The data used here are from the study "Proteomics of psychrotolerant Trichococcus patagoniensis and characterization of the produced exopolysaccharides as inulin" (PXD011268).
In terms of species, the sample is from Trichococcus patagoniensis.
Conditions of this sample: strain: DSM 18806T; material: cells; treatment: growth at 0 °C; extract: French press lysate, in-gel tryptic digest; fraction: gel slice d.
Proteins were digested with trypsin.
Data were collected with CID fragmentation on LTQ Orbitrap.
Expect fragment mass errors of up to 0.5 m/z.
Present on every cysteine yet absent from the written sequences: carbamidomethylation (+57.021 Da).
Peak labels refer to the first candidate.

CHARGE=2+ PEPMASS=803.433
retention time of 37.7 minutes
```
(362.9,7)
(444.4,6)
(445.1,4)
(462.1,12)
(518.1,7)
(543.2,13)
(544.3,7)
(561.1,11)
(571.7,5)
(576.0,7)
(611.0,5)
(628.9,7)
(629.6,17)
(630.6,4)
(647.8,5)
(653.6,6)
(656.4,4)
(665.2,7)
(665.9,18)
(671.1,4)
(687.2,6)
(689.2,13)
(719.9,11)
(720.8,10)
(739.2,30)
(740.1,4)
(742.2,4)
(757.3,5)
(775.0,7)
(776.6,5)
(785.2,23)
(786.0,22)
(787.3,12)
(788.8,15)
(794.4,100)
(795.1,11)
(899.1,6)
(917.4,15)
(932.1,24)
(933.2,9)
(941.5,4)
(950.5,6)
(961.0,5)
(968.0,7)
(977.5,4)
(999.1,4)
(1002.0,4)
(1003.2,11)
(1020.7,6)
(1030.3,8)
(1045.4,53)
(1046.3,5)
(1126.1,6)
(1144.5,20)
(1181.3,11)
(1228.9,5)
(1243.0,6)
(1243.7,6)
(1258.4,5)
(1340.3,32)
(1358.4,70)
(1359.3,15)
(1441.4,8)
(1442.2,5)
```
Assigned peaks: [(794.4, "prec-H2O^2"), (1358.4, "b12"), (1045.4, "y9"), (739.2, "y13^2"), (1144.5, "y10 or b10"), (629.6, "y11^2"), (1359.3, "b12 M+1"), (917.4, "b8"), (689.2, "y6"), (543.2, "b5-H2O"), (787.3, "y7-NH3"), (462.1, "b4 or y4"), (561.1, "b5"), (1030.3, "b9"), (362.9, "y3"), (665.2, "y12^2"), (1046.3, "y9 M+1")]
Ranking: {"EFANVLKN(deam)LNVDTK": "99%"}
Molecular formula: C71H116N18O24
Calculated monoisotopic mass: 1604.8410 Da
Share of listed intensity explained: 51%
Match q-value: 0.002
Protein's organism: Trichococcus patagoniensis
Precursor neutral mass: 1604.851 Da